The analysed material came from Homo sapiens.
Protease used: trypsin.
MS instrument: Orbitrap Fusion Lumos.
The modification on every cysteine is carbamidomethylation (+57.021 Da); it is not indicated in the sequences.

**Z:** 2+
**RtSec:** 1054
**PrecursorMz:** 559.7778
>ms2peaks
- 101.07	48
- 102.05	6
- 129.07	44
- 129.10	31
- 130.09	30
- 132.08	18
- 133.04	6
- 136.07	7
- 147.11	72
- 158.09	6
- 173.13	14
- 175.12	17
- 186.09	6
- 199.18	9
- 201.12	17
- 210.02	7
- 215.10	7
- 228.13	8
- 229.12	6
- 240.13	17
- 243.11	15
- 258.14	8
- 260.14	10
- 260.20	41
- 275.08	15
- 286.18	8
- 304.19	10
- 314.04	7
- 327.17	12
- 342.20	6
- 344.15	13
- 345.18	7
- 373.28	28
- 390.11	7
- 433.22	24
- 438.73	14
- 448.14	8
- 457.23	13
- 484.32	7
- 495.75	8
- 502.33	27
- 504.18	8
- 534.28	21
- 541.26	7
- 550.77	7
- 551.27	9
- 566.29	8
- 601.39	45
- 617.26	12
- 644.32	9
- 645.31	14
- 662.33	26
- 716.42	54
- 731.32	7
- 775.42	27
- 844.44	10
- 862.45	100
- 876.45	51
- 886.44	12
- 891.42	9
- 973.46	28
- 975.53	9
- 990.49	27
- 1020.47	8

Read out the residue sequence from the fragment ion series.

The neutral mass calculated from the precursor m/z 559.7778 and charge 2+ is 1117.541 Da.

y ions in order from the C-terminus, measured from water plus a proton (19.018):
y1 147.11: +128.09 = K
y2 260.20: +113.09 = L/I
y3 373.28: +113.08 = L/I
y4 502.33: +129.05 = E
y5 601.39: +99.06 = V
y6 716.42: +115.03 = D
y7 876.45: +160.03 = C(+57.02)
y8 990.49: +114.04 = N
Step from the last y ion to MH+: 128.06 = a gap, perhaps Q, or A + G

b fragments, read from the N-terminus, starting with one proton (1.007):
b ion 129.07: +128.06 = a gap, perhaps Q, or A + G
b ion 243.11: +114.04 = N

So far the sequence reads [128.06]NCDVELLK, with masses in place of the unread parts. L = Leu or Ile.

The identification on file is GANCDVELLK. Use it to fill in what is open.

128.06 Da is GA, whose residues add up to 128.059.
Calculated mass 1117.544 Da; observed 1117.541 Da.

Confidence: 99%
Peak identities: 101.07 = a2, 102.05 = immonium E, 129.07 = b2, 129.10 = y1-H2O, 130.09 = y1-NH3, 133.04 = immonium C(cam), 147.11 = y1, 158.09 = int(AN-CO), 186.09 = int(AN), 201.12 = int(VE-CO), 215.10 = int(DV), 229.12 = int(VE), 243.11 = b3, 260.20 = y2, 275.08 = int(NC), 342.20 = int(VEL), 344.15 = int(DVE), 373.28 = y3, 390.11 = int(NCD), 438.73 = y7²⁺, 457.23 = int(DVEL), 484.32 = y4-H2O, 495.75 = y8²⁺, 502.33 = y4, 504.18 = int(CDVE), 550.77 = p-H2O²⁺, 551.27 = p-NH3²⁺, 601.39 = y5, 716.42 = y6, 876.45 = y7, 973.46 = y8-NH3, 990.49 = y8